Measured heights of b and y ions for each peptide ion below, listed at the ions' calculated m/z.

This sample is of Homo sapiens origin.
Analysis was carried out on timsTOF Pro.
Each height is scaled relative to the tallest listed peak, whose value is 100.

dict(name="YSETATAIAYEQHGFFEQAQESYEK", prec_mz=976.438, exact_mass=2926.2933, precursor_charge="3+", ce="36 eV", m_z=np.array([251.10,276.16,380.15,439.22,481.19,526.25,552.23,556.25,653.28,655.29,703.32,724.31,733.33,800.36,835.38,837.40,854.39,864.39,908.44,928.91,973.43,982.45,1010.44,1037.46,1045.96,1102.50,1111.49,1137.01,1138.02,1188.54,1224.06,1274.58,1339.11,1382.62]), rel=np.array([98.3,73.5,37.6,70.9,48.7,89.7,50.4,28.2,46.1,60.7,55.6,76.9,56.4,23.9,72.7,89.7,70.1,58.1,38.5,62.4,87.2,8.5,69.2,50.4,71.8,18.8,25.6,17.9,100.0,41.0,65.8,76.1,56.4,60.7]), label=["b2","y2","b3","y3","b4","y4","b5","y9(2+)","b6","y5","y11(2+)","b7","b13(2+)","y13(2+)","b15(2+)","b8","y7","y14(2+)","b9","y15(2+)","b17(2+)","y8","y16(2+)","b18(2+)","y17(2+)","y18(2+)","y9","b20(2+)","y19(2+)","y20(2+)","y21(2+)","y22(2+)","y23(2+)","y24(2+)"])

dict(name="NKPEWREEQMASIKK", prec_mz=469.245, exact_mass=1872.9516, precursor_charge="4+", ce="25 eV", m_z=np.array([275.21,340.20,467.75,469.24,475.32,535.26,546.36,599.29,664.81,677.40,767.89]), rel=np.array([43.0,49.5,53.8,33.9,52.1,63.4,100.0,59.7,59.7,30.6,40.9]), label=["y2","b3","y8(2+)","b4","y4","b8(2+)","y5","b9(2+)","b10(2+)","y6","y12(2+)"])

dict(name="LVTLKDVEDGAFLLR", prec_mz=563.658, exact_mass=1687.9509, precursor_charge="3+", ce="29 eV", m_z=np.array([288.20,401.29,548.36,619.39,631.84,676.41,688.38,738.91,791.44,898.52,920.48,1019.55,1134.58,1141.61]), rel=np.array([50.0,40.9,54.5,7.6,69.7,78.0,59.1,47.7,53.8,62.1,81.8,40.9,56.1,100.0]), label=["y2","y3","y4","y5","y11(2+)","y6","y12(2+)","y13(2+)","y7","b8","y8","y9","y10","b11"])